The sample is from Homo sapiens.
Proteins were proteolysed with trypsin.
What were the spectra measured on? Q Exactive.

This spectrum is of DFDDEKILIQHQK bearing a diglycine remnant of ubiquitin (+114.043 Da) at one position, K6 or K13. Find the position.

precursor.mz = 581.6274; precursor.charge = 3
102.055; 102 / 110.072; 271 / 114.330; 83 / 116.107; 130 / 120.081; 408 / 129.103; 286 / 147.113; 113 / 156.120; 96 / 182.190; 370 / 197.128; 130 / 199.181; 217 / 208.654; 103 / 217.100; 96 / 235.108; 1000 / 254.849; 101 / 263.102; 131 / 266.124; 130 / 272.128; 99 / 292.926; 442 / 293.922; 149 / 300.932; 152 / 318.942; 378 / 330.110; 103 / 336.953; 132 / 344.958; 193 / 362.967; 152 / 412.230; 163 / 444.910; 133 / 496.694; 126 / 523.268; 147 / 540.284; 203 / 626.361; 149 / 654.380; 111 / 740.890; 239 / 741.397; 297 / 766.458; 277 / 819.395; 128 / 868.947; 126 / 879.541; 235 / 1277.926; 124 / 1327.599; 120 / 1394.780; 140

There is a fit between y4+ at 540.284, y6+ at 766.458 and y7+ at 879.541 and K6, and none between y4+ at 540.284, y6+ at 766.458 and y7+ at 879.541 and K13. The answer is K6, corresponding to DFDDEK(+114.04)ILIQHQK.

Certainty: secure
Identified fragments: 102.055 is Imm-E; 110.072 is Imm-H; 120.081 is Imm-F; 129.103 is y1-H2O+; 147.113 is y1+; 235.108 is a2+; 263.102 is b2+; 412.230 is y3+; 523.268 is y4-NH3+; 540.284 is y4+; 740.890 is y11++; 741.397 is y11++ M+1; 766.458 is y6+; 879.541 is y7+